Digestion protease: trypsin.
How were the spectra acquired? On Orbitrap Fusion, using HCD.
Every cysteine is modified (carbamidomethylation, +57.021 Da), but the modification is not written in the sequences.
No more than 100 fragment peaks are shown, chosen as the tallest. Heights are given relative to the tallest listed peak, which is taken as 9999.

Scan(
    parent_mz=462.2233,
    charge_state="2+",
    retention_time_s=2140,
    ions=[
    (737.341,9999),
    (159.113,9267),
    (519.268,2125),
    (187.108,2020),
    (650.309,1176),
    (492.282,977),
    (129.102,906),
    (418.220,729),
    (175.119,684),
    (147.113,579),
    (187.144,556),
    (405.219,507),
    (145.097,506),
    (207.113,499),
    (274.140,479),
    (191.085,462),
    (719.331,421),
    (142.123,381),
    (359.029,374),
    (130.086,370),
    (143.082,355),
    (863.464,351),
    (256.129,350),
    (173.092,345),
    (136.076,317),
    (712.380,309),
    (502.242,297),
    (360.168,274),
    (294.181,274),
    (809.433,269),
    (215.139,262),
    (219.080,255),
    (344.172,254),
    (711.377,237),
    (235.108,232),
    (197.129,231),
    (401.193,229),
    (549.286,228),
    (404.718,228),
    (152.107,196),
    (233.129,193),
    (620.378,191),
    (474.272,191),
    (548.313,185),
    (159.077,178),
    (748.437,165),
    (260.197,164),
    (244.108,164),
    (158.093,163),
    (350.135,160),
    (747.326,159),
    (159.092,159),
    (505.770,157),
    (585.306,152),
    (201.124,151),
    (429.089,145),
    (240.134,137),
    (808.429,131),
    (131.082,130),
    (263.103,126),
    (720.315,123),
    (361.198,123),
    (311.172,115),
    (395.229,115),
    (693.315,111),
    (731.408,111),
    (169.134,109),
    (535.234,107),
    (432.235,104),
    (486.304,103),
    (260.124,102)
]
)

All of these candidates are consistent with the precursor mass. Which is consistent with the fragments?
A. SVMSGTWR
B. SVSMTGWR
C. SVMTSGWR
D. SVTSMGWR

Option B: SVSMTGWR. Number of matched b and y ions: 5 for A, 8 for B, 5 for C and 5 for D.

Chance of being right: 0.99
Peak identities:
mz,ion
175.119,y1
361.198,y2
418.220,y3
519.268,y4
650.309,y5
737.341,y6
187.108,b2
274.140,b3
158.093,y1-NH3
344.172,y2-NH3
401.193,y3-NH3
502.242,y4-NH3
719.331,y6-H2O
720.315,y6-NH3
360.168,y6-H2O++
256.129,b3-H2O
159.113,a2
131.082,internal TG-CO
159.077,internal TG
191.085,internal SM-CO
219.080,internal SM
244.108,internal GW
159.092,W immonium